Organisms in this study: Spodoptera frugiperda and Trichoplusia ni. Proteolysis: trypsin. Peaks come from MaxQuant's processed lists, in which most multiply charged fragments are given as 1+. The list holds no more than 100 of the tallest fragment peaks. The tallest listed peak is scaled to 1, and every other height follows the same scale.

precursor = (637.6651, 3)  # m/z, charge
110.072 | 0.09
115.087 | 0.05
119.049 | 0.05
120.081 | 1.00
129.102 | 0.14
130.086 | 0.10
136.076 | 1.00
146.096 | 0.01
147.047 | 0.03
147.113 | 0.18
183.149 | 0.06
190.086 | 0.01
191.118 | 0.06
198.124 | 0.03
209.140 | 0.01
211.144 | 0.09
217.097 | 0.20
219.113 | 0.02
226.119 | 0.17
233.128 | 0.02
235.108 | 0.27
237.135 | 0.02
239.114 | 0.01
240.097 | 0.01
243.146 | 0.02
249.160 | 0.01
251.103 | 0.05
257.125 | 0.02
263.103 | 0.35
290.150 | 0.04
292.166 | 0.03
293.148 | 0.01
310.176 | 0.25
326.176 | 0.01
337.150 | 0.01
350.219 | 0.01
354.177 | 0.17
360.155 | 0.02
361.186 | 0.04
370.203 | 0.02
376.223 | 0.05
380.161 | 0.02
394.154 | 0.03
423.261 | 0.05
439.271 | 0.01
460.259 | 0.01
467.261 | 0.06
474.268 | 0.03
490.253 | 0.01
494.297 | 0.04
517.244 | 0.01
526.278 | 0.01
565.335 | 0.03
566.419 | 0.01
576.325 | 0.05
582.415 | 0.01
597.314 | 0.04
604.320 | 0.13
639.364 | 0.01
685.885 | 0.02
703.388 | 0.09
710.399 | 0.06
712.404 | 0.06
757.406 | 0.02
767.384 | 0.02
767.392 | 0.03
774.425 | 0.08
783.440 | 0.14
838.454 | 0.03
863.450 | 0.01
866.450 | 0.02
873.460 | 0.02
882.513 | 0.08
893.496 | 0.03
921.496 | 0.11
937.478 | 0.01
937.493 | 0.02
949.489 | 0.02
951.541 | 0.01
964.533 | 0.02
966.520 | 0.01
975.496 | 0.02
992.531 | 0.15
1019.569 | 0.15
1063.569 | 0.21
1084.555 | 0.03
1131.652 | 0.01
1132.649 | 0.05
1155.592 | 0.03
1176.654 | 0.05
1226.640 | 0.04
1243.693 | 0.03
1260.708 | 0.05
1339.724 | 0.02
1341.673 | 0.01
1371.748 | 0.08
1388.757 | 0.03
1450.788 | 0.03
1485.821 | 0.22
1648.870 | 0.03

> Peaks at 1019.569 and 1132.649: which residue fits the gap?
The gap is 113.080, which matches leucine or isoleucine (L/I), residue mass 113.084.

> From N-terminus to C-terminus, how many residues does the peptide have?
Peptide length = 16 residues.

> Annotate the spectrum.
[(136.08, "immonium Y"), (120.08, "immonium F"), (263.10, "b2"), (235.11, "a2"), (310.18, "y2"), (1485.82, "y13"), (147.11, "y1"), (354.18, "PQQ internal"), (226.12, "PQ internal"), (1019.57, "y9"), (129.10, "y1-H2O"), (783.44, "y7"), (604.32, "PQQLH internal"), (130.09, "y1-NH3"), (703.39, "PQQLHV internal"), (110.07, "immonium H"), (1371.75, "y12-NH3"), (882.51, "y8"), (712.40, "y6"), (467.26, "PQQL internal"), (191.12, "AF-CO internal"), (1132.65, "y10"), (1260.71, "y11"), (423.26, "y3"), (494.30, "y4"), (361.19, "AFAA internal"), (290.15, "AFA internal"), (198.12, "PQ-CO internal"), (1243.69, "y11-NH3"), (292.17, "y2-H2O"), (565.34, "y5"), (1648.87, "y14"), (1388.76, "y12"), (873.46, "y15-H2O 2+"), (257.13, "QQ internal"), (237.14, "HV internal"), (219.11, "AF internal"), (517.24, "YPQQ internal"), (209.14, "HV-CO internal"), (293.15, "y2-NH3"), (350.22, "LHV internal")]

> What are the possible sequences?
FDYPQQLHVAFAALYK
Confidence: confident, 99%